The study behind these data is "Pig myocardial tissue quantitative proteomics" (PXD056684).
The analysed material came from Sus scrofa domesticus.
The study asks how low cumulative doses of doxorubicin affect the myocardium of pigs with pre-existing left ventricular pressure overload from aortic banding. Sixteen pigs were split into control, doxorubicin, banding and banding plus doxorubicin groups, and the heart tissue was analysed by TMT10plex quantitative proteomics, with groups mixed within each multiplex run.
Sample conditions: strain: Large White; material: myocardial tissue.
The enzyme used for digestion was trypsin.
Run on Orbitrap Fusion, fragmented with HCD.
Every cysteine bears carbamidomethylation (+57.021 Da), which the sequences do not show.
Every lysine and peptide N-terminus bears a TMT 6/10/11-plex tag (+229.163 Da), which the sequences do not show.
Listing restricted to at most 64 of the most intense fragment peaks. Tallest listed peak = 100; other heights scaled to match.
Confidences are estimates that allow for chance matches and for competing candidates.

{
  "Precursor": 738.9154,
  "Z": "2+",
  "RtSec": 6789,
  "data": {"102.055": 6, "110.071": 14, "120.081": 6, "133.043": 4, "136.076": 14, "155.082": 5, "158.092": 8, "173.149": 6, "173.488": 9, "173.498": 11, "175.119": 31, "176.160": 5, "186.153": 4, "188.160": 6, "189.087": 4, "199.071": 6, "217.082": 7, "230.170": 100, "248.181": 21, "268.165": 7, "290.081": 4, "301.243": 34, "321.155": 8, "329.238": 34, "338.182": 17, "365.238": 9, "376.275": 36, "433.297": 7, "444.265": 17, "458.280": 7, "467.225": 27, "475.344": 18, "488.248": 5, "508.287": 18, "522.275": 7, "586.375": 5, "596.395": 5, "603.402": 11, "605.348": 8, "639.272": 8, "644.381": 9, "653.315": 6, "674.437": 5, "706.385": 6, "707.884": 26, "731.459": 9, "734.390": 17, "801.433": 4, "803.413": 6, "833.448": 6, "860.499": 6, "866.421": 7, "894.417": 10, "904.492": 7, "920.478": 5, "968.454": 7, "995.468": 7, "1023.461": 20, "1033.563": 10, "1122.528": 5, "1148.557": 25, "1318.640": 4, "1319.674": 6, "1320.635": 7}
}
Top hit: VDLSPYPTISR (very high, 99%)
Precursor mass error: -1.6 ppm
Intensity explained: 38%
Bonds covered: 6 of 10
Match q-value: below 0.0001
Neutral mass: 1475.816 Da
Residues whose order the peaks leave open: P5-Y6, P7-S10
Assigned peaks: 136.076: imm Y, 158.092: y1-NH3, 175.119: y1, 230.170: tag ion, 301.243: a1, 329.238: b1, 444.265: b2, 508.287: y9-H2O 2+, 644.381: b4, 833.448: y7, 904.492: b6, 920.478: y8, 1033.563: y9